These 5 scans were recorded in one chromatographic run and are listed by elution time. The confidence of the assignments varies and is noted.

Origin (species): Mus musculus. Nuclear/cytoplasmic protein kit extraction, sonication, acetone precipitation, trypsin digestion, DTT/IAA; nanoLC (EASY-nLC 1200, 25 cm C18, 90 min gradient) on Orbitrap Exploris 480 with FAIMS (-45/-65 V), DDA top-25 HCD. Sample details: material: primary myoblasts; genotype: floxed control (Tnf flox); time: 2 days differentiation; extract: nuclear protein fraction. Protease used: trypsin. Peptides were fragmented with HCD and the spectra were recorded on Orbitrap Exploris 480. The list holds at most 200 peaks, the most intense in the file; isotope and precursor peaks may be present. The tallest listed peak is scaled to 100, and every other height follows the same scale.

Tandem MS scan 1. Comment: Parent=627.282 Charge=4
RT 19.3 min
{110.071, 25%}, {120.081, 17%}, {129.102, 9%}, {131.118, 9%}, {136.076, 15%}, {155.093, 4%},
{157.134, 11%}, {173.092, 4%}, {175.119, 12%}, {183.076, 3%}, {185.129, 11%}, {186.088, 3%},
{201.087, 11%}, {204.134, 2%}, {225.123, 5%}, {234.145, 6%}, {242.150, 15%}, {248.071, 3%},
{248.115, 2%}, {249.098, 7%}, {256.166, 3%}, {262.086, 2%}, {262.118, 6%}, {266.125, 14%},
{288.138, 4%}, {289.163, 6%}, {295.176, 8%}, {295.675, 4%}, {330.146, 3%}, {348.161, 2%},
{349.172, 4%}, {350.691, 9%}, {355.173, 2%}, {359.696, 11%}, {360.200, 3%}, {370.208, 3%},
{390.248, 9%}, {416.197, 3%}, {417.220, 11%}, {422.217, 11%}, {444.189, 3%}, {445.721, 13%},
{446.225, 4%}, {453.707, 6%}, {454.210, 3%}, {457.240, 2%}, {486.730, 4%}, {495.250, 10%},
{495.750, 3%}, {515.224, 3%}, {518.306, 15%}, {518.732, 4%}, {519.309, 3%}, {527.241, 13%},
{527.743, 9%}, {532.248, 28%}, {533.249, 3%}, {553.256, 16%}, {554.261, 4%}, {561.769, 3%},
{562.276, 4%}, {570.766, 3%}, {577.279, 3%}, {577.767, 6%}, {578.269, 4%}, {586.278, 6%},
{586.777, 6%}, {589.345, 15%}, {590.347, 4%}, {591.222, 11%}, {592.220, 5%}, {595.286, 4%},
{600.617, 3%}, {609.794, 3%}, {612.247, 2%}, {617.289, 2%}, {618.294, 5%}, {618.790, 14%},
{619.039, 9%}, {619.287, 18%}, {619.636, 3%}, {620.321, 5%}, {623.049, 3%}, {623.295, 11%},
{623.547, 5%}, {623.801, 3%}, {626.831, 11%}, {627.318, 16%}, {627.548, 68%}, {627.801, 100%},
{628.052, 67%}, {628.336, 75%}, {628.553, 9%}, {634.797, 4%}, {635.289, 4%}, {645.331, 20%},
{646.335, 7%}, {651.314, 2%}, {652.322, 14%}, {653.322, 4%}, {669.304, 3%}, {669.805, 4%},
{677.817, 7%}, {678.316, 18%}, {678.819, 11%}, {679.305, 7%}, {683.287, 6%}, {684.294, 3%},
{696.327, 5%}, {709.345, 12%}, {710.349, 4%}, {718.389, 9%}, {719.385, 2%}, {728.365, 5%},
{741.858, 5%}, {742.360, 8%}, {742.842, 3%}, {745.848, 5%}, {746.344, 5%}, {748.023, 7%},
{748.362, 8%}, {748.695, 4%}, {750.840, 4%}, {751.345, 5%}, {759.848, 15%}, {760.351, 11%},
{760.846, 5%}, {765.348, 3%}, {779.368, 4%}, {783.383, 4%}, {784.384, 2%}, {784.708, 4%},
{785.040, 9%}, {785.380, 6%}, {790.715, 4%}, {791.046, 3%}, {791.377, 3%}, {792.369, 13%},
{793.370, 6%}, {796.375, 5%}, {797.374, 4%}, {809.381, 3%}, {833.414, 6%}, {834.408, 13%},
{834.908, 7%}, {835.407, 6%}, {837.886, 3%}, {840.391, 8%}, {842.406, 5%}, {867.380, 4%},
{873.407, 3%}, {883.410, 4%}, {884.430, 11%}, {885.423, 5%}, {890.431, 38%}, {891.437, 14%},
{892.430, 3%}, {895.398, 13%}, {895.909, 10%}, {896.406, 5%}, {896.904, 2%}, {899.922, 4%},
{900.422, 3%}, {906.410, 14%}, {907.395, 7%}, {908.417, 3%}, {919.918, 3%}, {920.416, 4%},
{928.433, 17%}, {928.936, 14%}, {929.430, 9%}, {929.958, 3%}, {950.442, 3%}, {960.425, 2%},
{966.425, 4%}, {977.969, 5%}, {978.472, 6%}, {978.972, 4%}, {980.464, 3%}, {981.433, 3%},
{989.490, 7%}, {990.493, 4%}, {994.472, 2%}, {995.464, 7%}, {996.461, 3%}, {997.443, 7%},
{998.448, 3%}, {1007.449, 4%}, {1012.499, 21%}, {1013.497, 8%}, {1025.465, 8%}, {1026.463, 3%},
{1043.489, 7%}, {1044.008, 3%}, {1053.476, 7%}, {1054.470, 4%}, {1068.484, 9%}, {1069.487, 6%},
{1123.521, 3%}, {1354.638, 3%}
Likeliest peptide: none found
Part of the spectrum fits: HQGVMVGMGQKDSYVGDEAQSKR (4+), giving 175.119: y1; 266.125: b2; 390.248: y3; 422.217: b4; 518.306: y4; 553.256: b5; 589.345: y5; 652.322: b6; 709.345: b7; 718.389: y6; 833.414: y7; 840.391: b8; 890.431: y8; 1025.465: b10

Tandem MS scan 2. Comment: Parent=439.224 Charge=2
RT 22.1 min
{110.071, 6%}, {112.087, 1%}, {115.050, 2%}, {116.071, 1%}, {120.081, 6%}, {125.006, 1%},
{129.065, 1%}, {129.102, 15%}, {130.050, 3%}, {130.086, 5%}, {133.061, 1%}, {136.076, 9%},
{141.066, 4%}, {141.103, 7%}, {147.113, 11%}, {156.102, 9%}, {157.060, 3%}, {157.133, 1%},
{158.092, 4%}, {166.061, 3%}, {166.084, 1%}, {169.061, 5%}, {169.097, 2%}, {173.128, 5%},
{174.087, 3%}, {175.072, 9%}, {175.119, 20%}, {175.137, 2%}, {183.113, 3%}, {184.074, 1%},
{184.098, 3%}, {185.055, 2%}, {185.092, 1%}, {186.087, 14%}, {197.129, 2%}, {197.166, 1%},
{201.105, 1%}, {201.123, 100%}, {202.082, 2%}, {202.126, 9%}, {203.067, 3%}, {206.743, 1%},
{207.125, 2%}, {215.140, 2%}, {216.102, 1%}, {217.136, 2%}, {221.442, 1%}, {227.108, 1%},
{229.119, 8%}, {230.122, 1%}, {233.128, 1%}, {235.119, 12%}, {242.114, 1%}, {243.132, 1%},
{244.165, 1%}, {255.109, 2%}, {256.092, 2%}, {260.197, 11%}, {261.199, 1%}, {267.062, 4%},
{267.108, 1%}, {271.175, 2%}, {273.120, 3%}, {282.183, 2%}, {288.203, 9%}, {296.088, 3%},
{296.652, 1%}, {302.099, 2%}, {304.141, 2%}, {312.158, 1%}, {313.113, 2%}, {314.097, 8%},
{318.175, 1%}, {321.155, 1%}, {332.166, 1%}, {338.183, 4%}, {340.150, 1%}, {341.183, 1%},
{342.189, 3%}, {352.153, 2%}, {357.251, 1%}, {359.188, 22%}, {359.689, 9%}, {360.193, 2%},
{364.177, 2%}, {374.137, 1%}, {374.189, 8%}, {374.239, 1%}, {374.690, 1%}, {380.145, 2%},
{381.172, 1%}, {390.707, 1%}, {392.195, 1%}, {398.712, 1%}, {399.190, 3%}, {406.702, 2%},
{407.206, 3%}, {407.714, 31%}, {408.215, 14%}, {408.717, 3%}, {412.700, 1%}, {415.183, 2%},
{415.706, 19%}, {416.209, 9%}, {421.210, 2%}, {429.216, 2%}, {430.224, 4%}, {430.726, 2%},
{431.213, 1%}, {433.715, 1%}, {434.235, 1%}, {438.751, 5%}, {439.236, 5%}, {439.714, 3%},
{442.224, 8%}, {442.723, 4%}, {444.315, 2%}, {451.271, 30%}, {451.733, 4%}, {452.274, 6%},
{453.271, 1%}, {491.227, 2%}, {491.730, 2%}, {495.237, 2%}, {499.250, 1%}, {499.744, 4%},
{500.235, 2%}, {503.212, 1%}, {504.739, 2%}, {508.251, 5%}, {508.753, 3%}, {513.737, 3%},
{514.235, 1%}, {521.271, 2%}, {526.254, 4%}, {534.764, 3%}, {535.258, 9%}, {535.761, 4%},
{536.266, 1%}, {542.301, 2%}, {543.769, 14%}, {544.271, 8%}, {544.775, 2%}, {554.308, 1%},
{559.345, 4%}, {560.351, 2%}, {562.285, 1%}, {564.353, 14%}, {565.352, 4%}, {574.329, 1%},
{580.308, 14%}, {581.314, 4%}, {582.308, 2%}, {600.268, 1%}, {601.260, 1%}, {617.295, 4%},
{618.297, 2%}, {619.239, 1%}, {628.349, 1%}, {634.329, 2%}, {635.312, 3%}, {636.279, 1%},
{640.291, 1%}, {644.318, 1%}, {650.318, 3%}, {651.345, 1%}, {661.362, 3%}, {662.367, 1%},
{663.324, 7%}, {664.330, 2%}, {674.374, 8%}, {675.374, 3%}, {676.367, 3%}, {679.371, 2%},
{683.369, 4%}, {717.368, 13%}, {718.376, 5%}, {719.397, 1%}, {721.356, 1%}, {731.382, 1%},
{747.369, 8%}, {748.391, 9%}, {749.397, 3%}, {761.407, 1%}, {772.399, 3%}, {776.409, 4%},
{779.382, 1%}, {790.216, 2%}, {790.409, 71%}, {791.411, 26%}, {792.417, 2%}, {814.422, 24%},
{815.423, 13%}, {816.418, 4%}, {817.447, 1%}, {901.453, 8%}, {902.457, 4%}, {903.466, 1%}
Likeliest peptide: no peptide assigned

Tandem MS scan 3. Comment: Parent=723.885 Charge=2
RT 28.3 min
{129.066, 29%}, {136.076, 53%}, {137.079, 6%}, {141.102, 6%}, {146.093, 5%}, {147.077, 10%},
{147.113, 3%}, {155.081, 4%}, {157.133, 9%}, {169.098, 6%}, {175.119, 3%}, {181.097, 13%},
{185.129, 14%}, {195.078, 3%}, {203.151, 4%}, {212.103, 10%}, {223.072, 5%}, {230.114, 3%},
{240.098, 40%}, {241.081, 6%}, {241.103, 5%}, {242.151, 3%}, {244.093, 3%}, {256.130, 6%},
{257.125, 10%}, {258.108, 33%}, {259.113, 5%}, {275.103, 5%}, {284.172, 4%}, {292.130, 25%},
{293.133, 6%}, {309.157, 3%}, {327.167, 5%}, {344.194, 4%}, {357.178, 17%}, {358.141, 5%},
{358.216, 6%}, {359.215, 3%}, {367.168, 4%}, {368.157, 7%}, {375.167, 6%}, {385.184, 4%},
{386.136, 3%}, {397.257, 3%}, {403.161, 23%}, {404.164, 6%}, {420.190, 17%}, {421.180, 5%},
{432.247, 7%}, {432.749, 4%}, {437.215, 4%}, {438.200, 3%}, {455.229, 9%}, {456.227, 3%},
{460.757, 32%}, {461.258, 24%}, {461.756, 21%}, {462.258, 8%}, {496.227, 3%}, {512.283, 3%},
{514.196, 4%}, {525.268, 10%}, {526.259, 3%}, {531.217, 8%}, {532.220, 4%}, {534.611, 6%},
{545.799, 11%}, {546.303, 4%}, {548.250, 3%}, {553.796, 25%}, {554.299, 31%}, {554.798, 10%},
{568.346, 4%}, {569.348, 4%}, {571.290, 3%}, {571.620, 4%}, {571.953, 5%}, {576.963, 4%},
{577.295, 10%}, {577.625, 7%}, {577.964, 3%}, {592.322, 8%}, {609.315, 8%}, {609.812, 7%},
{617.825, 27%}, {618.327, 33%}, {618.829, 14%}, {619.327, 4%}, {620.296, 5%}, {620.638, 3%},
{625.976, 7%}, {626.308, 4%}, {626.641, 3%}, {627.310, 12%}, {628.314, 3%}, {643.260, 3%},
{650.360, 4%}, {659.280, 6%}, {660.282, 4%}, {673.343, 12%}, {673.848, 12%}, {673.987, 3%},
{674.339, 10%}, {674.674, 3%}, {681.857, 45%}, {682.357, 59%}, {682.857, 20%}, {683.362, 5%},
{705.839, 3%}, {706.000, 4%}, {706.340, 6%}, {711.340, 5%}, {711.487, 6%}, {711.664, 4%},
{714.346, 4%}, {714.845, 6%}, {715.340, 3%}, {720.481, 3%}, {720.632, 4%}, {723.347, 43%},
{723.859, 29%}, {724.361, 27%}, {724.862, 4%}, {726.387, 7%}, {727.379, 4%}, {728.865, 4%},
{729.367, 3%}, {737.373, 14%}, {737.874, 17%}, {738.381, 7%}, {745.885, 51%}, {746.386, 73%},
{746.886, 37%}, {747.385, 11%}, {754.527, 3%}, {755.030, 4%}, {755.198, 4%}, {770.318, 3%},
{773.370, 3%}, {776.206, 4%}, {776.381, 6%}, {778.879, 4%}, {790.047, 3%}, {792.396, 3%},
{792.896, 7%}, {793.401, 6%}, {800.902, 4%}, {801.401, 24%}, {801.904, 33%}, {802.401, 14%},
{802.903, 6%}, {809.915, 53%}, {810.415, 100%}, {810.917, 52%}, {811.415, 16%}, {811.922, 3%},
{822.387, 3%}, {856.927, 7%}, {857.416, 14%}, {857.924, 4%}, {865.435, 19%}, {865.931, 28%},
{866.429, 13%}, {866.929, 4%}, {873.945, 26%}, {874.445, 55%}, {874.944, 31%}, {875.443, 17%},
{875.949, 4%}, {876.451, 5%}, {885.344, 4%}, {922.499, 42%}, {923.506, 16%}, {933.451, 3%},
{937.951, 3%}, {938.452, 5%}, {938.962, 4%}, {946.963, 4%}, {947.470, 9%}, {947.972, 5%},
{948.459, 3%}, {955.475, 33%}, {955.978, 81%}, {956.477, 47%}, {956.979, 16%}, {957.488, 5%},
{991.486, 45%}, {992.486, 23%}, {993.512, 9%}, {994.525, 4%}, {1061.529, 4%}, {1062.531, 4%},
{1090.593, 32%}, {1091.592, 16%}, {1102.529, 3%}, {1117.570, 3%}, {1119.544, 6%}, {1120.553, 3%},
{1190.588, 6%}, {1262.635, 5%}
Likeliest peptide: no confident match

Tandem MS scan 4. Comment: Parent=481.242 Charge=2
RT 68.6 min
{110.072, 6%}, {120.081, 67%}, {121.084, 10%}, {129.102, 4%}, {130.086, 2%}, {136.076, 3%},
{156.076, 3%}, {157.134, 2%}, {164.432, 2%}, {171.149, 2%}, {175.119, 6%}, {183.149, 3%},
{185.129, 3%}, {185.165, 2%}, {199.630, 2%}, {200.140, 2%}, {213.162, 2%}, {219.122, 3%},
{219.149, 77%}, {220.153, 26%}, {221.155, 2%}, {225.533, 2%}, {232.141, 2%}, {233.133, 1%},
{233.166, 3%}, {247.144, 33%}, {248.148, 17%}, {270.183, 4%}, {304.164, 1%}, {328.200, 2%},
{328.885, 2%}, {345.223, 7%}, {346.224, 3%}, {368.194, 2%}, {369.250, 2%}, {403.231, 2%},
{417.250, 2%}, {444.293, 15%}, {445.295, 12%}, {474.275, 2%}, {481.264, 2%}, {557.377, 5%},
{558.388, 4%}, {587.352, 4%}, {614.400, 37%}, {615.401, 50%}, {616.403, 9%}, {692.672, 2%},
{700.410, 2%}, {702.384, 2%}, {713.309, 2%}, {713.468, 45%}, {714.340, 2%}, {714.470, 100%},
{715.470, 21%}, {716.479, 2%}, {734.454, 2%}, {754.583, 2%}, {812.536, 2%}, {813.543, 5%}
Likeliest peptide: not identified
Part of the spectrum fits: FVVGIVIGR (2+), giving 175.119: y1; 232.141: y2; 247.144: b2; 345.223: y3; 403.231: b4; 444.293: y4; 557.377: y5; 614.400: y6; 713.468: y7; 812.536: y8

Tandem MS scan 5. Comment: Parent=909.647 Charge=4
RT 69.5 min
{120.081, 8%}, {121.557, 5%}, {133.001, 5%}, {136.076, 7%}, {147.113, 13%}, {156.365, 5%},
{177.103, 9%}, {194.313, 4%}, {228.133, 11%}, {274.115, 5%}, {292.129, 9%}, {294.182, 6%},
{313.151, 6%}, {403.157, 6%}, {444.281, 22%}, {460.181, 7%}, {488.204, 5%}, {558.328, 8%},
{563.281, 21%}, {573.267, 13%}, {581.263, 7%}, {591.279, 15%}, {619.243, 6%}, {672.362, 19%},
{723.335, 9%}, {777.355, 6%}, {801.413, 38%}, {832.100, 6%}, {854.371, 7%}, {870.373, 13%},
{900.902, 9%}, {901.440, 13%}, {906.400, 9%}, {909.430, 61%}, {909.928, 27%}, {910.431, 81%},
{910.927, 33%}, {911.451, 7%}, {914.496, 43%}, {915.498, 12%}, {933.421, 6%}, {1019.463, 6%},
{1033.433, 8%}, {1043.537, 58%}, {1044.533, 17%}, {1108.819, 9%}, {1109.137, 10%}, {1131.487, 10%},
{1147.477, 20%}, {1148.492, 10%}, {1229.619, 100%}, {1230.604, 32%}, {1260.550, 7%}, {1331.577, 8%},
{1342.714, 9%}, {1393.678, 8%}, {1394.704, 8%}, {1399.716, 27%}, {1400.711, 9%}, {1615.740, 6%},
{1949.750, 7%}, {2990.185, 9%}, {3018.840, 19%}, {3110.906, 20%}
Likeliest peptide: not identified
Part of the spectrum fits: GFSEGLWEIENNPTVK (2+), giving 147.113: y1; 292.129: b3; 444.281: y4; 558.328: y5; 591.279: b6; 777.355: b7; 801.413: y7; 906.400: b8; 914.496: y8; 1043.537: y9; 1229.619: y10; 1399.716: y12